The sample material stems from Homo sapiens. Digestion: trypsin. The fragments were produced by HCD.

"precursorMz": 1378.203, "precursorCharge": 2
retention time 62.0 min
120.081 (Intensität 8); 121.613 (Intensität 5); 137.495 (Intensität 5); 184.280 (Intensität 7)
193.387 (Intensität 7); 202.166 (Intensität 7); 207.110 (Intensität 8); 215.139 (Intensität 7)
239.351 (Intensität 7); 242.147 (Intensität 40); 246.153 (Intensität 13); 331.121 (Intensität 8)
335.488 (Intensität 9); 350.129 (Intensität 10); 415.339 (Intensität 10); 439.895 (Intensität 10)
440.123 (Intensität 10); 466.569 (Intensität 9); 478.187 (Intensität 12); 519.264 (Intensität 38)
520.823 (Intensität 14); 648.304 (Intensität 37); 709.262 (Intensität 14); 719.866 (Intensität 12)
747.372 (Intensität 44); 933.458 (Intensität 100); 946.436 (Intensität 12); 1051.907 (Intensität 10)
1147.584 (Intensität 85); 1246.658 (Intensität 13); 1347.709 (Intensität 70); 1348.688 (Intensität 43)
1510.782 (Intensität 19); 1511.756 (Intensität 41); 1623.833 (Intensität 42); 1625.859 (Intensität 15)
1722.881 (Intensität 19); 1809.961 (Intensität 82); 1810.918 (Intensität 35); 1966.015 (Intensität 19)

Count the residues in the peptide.
Number of residues: 24.

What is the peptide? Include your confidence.
1) LQFSDQAGVSVLYTVTLWVESWAR (prob. 0.99)

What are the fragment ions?
120.08 Imm-F, 215.14 internal-TL, 242.15 b2+, 246.15 y2+, 331.12 internal-SDQ, 478.19 internal-QFSD, 519.26 y4+, 648.30 y5+, 747.37 y6+, 933.46 y7+, 1147.58 y9+, 1246.66 y10+, 1347.71 y11+, 1510.78 y12+, 1623.83 y13+, 1722.88 y14+, 1809.96 y15+, 1966.02 y17+

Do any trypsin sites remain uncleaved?
None present.

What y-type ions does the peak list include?
y2, y4, y5, y6, y7, y9, y10, y11, y12, y13, y14, y15 and y17.